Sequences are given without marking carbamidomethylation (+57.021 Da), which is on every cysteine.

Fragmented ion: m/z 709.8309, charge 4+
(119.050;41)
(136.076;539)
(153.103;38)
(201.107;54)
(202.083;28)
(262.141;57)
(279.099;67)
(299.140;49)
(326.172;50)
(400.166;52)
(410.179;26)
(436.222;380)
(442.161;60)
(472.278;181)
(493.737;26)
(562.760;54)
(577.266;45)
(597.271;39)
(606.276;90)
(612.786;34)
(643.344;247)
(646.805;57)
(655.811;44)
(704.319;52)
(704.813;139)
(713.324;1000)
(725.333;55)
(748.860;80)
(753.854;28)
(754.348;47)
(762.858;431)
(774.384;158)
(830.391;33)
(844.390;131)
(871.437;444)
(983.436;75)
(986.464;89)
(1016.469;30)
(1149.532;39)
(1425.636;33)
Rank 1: NSAHDTDRNLSVDVYYDPMGNPLDK, confident, 99%
Mods: none; Theoretical neutral mass: 2835.2770 Da; Precursor mass error: +6.2 ppm; Bonds covered: 14 of 24; From protein: Protein-glutamine gamma-glutamyltransferase E (TGM3, Q08188); Residues: 298-322; Taxon: Homo sapiens; Order not shown by the fragments: N1-S2, A3-H4, D5-L10, G20-N21, P22-L23, D24-K25
Peak assignments: 262.141 is y2; 472.278 is y4; 643.344 is y6; 774.384 is y7; 871.437 is y8; 436.222 is y8^2; 986.464 is y9; 493.737 is y9^2; 1149.532 is y10; 202.083 is b2; 410.179 is b4; 562.760 is b10^2; 606.276 is b11^2; 655.811 is b12^2; 1425.636 is b13; 713.324 is b13^2; 762.858 is b14^2; 844.390 is b15^2; 983.436 is b17^2; 597.271 is b11-H2O^2; 646.805 is b12-H2O^2; 704.319 is b13-H2O^2; 704.813 is b13-NH3^2; 753.854 is b14-H2O^2; 754.348 is b14-NH3^2; 279.099 is internal-YD; 326.172 is internal-PLD; 400.166 is internal-PMGN; 442.161 is internal-YYD; 136.076 is imm. Y

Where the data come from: The sample analysed here came from Homo sapiens. Ions fragmented via HCD.